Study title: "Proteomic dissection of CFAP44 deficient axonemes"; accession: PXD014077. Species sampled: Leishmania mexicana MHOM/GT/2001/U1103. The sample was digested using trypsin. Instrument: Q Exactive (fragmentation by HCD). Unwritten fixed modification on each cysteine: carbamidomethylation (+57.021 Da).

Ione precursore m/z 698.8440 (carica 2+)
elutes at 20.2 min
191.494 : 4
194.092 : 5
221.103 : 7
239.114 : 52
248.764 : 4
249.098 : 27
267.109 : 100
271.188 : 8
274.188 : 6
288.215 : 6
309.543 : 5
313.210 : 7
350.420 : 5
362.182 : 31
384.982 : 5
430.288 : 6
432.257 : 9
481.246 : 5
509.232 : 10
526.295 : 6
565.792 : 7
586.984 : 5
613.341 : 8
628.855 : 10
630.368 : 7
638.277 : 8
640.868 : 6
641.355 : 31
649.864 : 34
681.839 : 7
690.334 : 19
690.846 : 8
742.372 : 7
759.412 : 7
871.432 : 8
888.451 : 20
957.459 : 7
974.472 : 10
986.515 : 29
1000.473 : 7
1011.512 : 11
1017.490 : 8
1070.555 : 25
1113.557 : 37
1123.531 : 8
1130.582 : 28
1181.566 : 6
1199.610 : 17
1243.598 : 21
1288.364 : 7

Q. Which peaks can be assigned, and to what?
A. 274.19 [y2], 430.29 [y3], 630.37 [y5], 759.41 [y6], 888.45 [y7], 1017.49 [y8], 1130.58 [y9], 565.79 [y9^2+], 267.11 [b2], 509.23 [b4], 638.28 [b5], 613.34 [y5-NH3], 742.37 [y6-NH3], 871.43 [y7-NH3], 1000.47 [y8-NH3], 1113.56 [y9-NH3], 249.10 [b2-H2O], 362.18 [b3-H2O], 239.11 [a2], 690.33 [parent-NH3^2+]

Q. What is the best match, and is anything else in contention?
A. HELEEEAERVR
Assignment confidence: 99%
Other possibilities: -

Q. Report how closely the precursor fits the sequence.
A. A theoretical m/z of 698.8444 puts the error at -0.6 ppm.

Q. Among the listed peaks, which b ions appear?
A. b2, b4 and b5.

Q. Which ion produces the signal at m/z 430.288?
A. m/z 430.288 is assigned as y3, that is, the last 3 residues (RVR), charge 1+.

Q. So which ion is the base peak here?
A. Ion b2 is the peak at m/z 267.109: the first 2 residues (HE), charge 1+.